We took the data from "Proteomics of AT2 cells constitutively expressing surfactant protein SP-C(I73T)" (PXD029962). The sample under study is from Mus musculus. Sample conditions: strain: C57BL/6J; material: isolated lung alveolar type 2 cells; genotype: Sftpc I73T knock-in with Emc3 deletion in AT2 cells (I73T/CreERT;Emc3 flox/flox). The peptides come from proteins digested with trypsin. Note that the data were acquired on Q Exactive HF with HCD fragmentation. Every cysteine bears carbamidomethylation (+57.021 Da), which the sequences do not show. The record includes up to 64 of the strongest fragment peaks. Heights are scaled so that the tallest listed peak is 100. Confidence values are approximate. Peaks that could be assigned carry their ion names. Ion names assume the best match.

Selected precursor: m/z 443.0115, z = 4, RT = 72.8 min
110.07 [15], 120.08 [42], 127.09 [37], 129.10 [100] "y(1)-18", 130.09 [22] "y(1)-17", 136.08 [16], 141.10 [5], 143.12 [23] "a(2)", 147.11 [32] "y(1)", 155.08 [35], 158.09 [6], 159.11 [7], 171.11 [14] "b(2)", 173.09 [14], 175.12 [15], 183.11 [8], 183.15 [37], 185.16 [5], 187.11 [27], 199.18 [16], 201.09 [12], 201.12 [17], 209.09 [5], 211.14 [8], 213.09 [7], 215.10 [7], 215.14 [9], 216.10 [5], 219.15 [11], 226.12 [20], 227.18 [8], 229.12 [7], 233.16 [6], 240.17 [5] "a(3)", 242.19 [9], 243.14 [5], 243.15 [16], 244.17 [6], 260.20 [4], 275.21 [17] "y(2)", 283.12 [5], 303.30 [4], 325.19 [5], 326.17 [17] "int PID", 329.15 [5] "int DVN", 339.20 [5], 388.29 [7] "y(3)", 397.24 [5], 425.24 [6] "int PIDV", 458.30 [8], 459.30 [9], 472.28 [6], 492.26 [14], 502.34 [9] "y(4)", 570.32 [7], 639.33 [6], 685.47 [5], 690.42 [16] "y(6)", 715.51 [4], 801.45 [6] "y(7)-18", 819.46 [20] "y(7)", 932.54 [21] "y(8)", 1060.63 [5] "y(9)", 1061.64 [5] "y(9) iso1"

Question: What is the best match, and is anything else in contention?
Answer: {"LGPIDVNKLESTNLKK": 0.99}

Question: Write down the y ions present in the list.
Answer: y1, y2, y3, y4, y6, y7, y8 and y9.

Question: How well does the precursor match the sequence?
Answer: The m/z should be 443.0096 in theory, so the error is +4.2 ppm.

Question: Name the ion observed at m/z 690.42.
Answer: m/z 690.42 represents y(6), namely the last 6 residues (STNLKK), charge 1+.

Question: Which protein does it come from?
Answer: Copper-transporting ATPase 2 (Atp7b, Q64446), residues 229 to 244.